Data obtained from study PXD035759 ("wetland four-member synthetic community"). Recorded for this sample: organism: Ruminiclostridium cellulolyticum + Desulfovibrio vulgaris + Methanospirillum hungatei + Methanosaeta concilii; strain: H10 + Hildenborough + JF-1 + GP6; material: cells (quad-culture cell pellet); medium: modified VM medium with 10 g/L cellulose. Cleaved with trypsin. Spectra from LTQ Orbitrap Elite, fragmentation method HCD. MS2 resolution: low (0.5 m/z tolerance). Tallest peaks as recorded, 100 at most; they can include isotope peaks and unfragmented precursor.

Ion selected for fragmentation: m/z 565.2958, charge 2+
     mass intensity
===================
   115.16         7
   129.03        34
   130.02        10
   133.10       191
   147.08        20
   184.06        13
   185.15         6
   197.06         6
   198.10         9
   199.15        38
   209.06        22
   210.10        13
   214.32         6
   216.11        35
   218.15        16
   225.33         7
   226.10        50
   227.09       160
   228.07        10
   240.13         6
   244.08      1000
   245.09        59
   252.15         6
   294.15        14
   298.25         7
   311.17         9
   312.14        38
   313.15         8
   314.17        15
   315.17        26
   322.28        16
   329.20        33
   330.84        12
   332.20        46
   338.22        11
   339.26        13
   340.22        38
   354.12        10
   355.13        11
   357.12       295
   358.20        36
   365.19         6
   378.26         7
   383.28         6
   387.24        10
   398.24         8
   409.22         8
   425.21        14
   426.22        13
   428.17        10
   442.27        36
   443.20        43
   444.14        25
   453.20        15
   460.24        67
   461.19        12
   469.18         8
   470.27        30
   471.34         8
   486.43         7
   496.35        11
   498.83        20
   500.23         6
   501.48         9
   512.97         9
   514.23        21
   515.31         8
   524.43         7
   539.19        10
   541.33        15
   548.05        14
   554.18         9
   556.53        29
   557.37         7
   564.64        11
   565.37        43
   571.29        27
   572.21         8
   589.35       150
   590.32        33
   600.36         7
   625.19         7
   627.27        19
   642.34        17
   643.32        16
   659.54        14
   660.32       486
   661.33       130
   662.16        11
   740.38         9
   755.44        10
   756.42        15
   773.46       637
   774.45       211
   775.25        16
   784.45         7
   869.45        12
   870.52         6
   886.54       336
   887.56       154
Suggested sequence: DQILAEQNAK [0.99]
Mods: none
Chemical formula: C47H80N14O18
Share of listed intensity explained: 78%
Bonds covered: 7 of 9
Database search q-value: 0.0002
Species: Ruminiclostridium cellulolyticum
Measured neutral mass: 1128.577 Da
Order taken from the database: D1-Q2, N8-A9
Ions assigned: 147.08 y1 | 332.20 y3 | 460.24 y4 | 589.35 y5 | 660.32 y6 | 773.46 y7 | 886.54 y8 | 244.08 b2 | 357.12 b3 | 470.27 b4 | 129.03 y1-H2O | 315.17 y3-NH3 | 443.20 y4-NH3 | 571.29 y5-H2O | 226.10 b2-H2O | 227.09 b2-NH3 | 340.22 b3-NH3 | 216.11 a2 | 329.20 a3 | 358.20 b3 13C | 461.19 y4 13C | 471.34 b4 13C | 572.21 y5-H2O 13C | 590.32 y5 13C | 661.33 y6 13C | 774.45 y7 13C | 887.56 y8 13C